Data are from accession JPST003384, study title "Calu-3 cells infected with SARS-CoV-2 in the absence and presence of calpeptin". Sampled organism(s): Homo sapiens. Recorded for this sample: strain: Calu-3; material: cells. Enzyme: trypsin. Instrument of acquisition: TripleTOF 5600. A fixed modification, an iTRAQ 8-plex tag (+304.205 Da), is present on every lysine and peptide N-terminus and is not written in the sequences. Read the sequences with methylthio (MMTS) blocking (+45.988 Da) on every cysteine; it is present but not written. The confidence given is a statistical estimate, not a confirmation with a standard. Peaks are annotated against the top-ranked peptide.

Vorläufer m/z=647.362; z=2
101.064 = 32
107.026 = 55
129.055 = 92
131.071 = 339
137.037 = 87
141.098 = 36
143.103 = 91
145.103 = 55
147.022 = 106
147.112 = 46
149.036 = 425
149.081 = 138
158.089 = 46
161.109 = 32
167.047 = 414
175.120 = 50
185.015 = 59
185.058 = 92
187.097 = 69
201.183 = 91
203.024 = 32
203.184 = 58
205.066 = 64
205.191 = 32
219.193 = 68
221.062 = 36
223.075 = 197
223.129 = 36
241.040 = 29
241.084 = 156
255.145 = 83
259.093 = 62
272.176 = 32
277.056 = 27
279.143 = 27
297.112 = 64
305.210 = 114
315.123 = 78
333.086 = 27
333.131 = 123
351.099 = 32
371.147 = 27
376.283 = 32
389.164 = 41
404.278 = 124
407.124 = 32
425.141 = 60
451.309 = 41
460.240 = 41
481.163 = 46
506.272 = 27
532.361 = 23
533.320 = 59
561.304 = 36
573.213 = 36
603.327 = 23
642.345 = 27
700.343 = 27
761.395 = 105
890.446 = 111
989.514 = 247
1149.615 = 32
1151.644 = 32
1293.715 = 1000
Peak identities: 175.12 = y1 +R | 272.18 = y2 +P | 460.24 = y4 +GM | 761.40 = y7 +LST | 890.45 = y8 +E | 404.28 = b1 +V | 533.32 = b2 +E | 255.15 = y2-NH3 | 376.28 = a1 | 1293.72 = precursor
Proposed peptide: VELSTGMPR [0.90]
Calculated monoisotopic mass: 1292.7065 Da | Share of listed intensity explained: 27% | Source protein: Serine/arginine-rich splicing factor 7 (SRSF7, Q16629) | Position in protein: 79-87 | Neutral mass: 1292.709 Da